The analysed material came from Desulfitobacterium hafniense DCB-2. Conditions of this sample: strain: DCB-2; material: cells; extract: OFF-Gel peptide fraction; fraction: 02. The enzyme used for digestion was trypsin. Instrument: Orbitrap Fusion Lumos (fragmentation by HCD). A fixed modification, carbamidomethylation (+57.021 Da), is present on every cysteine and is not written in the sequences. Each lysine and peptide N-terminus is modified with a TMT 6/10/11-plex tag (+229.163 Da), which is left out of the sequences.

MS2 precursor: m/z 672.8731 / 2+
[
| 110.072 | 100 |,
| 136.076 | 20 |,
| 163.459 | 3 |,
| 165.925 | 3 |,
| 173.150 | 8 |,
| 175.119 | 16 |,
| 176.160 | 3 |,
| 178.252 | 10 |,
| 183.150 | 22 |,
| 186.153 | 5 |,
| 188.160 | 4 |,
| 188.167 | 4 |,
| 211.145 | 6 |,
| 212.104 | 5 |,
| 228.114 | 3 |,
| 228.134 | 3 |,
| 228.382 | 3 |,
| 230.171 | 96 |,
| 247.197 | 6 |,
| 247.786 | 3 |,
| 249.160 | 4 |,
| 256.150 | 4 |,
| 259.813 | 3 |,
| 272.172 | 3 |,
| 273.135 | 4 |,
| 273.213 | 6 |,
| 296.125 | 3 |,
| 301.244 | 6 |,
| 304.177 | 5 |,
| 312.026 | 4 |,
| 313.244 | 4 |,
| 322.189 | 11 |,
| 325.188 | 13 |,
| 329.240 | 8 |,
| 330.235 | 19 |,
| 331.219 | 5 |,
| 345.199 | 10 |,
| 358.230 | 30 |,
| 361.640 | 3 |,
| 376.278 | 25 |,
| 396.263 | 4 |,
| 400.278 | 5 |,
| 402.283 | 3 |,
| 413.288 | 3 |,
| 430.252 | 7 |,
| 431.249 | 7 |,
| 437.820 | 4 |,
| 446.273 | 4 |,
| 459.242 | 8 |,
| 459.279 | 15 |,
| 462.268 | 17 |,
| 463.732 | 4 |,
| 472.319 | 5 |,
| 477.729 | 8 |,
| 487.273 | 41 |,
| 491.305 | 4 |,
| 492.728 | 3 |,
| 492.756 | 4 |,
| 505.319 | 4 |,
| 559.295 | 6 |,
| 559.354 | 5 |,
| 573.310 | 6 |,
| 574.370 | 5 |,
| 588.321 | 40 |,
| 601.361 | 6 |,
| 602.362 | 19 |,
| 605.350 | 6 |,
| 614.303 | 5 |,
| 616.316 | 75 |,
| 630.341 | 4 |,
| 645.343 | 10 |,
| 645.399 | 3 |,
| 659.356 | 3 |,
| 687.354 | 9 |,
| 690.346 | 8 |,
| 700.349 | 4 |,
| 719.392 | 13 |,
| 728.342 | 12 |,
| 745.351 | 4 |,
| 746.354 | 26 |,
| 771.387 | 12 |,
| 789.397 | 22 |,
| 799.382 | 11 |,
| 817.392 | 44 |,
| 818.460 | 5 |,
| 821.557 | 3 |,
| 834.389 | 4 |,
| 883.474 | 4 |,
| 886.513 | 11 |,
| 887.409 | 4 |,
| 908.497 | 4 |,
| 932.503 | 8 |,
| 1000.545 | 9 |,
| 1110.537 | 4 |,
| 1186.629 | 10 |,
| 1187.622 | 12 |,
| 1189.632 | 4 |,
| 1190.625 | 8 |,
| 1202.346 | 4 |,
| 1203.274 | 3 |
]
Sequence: DNPVIDSVTR (probable)
Mods: only the fixed ones
Elemental formula: C54[13C]4H98N15[15N]O20
Share of listed intensity explained: 15%
Bond coverage: 4 of 9
Source protein: NADH-quinone oxidoreductase subunit C (nuoC, B8FRK5)
Measured neutral mass: 1343.732 Da
Residues the ladder does not order: P3-D6, S7-T9
Ion assignments:
tag ion	230.17
y4	462.27
y1	175.12
b1	345.20
y9	1000.55
b2	459.24
a2	431.25
b6	883.47
Probable second peptide in the scan: VDENM(+15.99)PLM(+15.99)EHISALR [z=3] - y4 446.27, y5 559.35, b3 573.31, b4 687.35, b5 834.39